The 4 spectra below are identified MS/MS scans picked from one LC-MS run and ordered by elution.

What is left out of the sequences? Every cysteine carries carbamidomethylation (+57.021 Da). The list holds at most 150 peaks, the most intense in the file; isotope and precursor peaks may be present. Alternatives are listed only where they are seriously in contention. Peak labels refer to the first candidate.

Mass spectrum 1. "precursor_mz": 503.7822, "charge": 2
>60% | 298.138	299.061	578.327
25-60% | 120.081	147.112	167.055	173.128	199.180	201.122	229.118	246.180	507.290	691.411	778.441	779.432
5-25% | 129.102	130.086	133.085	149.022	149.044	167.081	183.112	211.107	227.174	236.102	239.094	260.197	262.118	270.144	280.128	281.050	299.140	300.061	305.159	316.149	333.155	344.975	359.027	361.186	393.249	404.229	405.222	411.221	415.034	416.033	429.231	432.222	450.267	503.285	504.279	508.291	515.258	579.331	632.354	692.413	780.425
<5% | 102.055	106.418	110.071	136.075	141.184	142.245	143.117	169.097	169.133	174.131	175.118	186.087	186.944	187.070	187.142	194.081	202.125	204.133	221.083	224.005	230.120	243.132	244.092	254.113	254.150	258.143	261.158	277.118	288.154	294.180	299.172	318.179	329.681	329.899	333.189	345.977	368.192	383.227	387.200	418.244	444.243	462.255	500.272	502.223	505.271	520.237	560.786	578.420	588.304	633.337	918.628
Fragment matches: y1 +K at 147.112, y2 +V at 246.180, y3 +F at 393.249, y4 +G at 450.267, y5 +G at 507.290, y5++ at 254.150, y6 +A at 578.327, y7 +L at 691.411, y8 +S at 778.441, b2 +(+27.99)-TV at 229.118, b3 +S at 316.149, b4 +L at 429.231, b5 +A at 500.272, y1-H2O at 129.102, y1-NH3 at 130.086, b2-H2O at 211.107, b3-H2O at 298.138, b4-H2O at 411.221, a1 at 102.055, a2 at 201.122, a3 at 288.154, int. AGG at 186.087, int. GGF at 262.118, int. LAGG at 299.172, int. AGGF at 333.155, int. GGFV at 361.186, imm F at 120.081, a2 M+1 at 202.125, b2 M+1 at 230.120, b3-H2O M+1 at 299.140, y5 M+1 at 508.291, y6 M+1 at 579.331, y7 M+1 at 692.413
Top candidate: (+27.99)-TVSLAGGFVK 0.85
Precursor error: +0.3 ppm
From protein: Coronin-A (corA, P27133)

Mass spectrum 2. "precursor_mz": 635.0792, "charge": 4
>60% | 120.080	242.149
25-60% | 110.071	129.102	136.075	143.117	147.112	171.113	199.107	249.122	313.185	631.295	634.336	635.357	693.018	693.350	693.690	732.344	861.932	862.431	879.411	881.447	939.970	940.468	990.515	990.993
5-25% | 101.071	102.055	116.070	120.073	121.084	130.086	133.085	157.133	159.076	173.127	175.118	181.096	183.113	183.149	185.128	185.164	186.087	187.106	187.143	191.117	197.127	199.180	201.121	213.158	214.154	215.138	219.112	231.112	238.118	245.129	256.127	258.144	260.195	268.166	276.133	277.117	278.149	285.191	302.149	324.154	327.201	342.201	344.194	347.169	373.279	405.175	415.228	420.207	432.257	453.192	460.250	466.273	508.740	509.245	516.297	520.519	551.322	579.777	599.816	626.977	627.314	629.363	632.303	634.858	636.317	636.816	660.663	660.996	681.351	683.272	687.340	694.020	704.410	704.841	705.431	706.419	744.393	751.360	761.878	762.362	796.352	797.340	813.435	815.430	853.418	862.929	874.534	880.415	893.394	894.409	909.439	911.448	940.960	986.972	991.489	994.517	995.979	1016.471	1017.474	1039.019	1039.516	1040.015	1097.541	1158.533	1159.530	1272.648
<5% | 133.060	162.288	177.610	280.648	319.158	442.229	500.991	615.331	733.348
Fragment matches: y1 +K at 147.112, y3 +GD at 319.158, y4 +T at 420.207, y6 +PN at 631.295, y7 +T at 732.344, y8 +F at 879.411, y9 +H at 1016.471, y9++ at 508.740, y11 +AA at 1158.533, y11++ at 579.777, y13++ +HI at 704.841, y14++ +N at 761.878, y16++ +SL at 861.932, y17++ +V at 911.448, y18++ +G at 939.970, y18+++ at 626.977, y19++ +T at 990.515, y19+++ at 660.663, y20++ +P at 1039.019, y20+++ at 693.018, b3 +AGI at 242.149, b4 +A at 313.185, b5 +F at 460.250, y1-H2O at 129.102, y1-NH3 at 130.086, y16-NH3++ at 853.418, b14-NH3++ at 681.351, a2 at 101.071, a3 at 214.154, a4 at 285.191, a5 at 432.257, int. GI-CO at 143.117, int. IA-CO at 157.133, int. TG at 159.076, int. GI at 171.113, int. SL-CO at 173.127, int. PT-H2O at 181.096, int. SL-H2O at 183.113, int. IA at 185.128, int. VS at 187.106, int. AF-CO at 191.117, int. PT at 199.107, int. SL at 201.121, int. AF at 219.112, int. FT-H2O at 231.112, int. PTG-H2O at 238.118, int. FP at 245.129, int. FT at 249.122, int. PTG at 256.127, int. TGV at 258.144, int. PTGVS at 442.229, imm H at 110.071, imm F at 120.080, imm F M+1 at 121.084, y9++ M+1 at 509.245, y18+++ M+1 at 627.314, y6 M+1 at 632.303, y19+++ M+1 at 660.996, y20+++ M+1 at 693.350, y20+++ M+2 at 693.690, y20+++ M+3 at 694.020, y7 M+1 at 733.348, y16++ M+1 at 862.431, y16++ M+2 at 862.929, y8 M+1 at 880.415, y18++ M+1 at 940.468, y9 M+1 at 1017.474, y20++ M+1 at 1039.516, y20++ M+2 at 1040.015, y11 M+1 at 1159.530
Top candidate: AGIAFPTGVSLNHIAAHFTPNTGDK as its M+1 isotope 0.99
From protein: Methionine aminopeptidase 2 (metap2, Q55C21)

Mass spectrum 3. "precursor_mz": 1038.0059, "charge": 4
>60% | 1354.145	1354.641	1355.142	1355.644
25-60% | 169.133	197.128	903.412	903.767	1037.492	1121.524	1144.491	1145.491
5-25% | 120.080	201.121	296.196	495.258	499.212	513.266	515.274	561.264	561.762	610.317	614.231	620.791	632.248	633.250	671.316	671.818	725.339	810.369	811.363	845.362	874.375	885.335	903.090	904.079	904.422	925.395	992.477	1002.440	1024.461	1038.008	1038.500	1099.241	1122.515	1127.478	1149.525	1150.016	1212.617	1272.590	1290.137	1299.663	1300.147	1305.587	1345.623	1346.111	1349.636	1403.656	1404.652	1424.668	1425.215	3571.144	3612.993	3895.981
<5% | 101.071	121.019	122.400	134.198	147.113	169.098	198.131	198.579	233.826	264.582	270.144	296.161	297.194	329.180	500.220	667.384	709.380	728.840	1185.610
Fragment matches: y1 +K at 147.113, y6 at 810.369, y7 +D at 925.395, y8 +V at 1024.461, y9 +P at 1121.524, y9++ at 561.264, y12++ +TNL at 725.339, y23++ at 1305.587, y24++ +P at 1354.145, y24+++ at 903.090, y25++ +V at 1403.656, y35+++ at 1272.590, b7 at 632.248, b12 at 1144.491, y24-NH3++ at 1345.623, b6-H2O at 499.212, b7-H2O at 614.231, b10-H2O at 885.335, b12-NH3 at 1127.478, int. PVV at 296.196, int. SIQ at 329.180, int. PSSIQP at 610.317, imm Q at 101.071, imm F at 120.080, b6-H2O M+1 at 500.220, y9++ M+1 at 561.762, b7 M+1 at 633.250, b12 M+1 at 1145.491, y24++ M+1 at 1354.641, y24++ M+2 at 1355.142, y24++ M+3 at 1355.644
Top candidate: AATSGEDPSSIQPVVPPTSNLDFEGSLTNLPVDHFDYTK as its M+3 isotope 0.90
From protein: 3-hydroxy-3-methylglutaryl-coenzyme A reductase 2 (hmgB, P34136)

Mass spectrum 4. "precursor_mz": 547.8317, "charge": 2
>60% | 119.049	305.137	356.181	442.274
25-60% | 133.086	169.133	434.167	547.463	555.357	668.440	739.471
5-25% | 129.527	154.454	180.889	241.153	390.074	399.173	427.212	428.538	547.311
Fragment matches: y4 at 442.274, y5 +L at 555.357, y6 +L at 668.440, y7 +A at 739.471, b2 +(+27.99)-IV at 241.153, b3 +D at 356.181, b4 +A at 427.212
Top candidate: (+27.99)-IVDALLPIGR 0.90
Precursor error: -0.6 ppm
From protein: ATP synthase subunit alpha, mitochondrial (atp1, Q9XPJ9)

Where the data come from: Organisms in this study: Dictyostelium discoideum and Salmonella enterica subsp. enterica serovar Typhimurium str. 14028S. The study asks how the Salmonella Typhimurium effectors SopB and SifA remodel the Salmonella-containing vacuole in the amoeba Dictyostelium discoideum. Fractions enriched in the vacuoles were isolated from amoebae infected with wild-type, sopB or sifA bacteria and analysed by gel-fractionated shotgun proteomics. Conditions of this sample: fraction: gel slice 5. Proteolysis was carried out with trypsin. Peptides were fragmented with HCD and the spectra were recorded on Q Exactive.